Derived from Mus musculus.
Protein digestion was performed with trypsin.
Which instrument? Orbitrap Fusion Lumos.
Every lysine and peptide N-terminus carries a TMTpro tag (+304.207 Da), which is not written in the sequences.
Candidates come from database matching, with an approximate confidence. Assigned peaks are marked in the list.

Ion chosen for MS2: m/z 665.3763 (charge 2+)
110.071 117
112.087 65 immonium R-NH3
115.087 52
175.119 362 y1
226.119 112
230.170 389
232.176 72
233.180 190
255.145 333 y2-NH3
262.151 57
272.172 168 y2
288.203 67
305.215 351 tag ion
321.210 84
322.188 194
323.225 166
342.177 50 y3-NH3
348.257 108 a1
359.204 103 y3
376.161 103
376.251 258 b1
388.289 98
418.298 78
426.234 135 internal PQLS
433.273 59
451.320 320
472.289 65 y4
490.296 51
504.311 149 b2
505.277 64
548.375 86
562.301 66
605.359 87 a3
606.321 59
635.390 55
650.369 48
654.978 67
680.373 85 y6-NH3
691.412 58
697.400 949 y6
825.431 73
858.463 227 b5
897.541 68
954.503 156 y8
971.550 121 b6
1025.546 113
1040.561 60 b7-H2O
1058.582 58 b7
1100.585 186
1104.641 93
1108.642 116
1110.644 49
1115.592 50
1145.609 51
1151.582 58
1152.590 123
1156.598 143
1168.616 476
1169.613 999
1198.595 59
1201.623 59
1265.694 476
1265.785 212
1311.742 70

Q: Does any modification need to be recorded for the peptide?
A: No, none to report.

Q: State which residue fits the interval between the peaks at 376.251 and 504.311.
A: The peaks are 128.060 apart, matching glutamine (Q) with residue mass 128.059.

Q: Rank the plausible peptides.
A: AQEPQLSPR
Posterior probability: 0.99
Runners-up: none

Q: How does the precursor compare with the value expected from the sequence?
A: The calculated m/z is 665.3759, so the error is +0.6 ppm.

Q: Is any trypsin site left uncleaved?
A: Count: 0.

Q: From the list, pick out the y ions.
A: y1, y2, y3, y4, y6 and y8.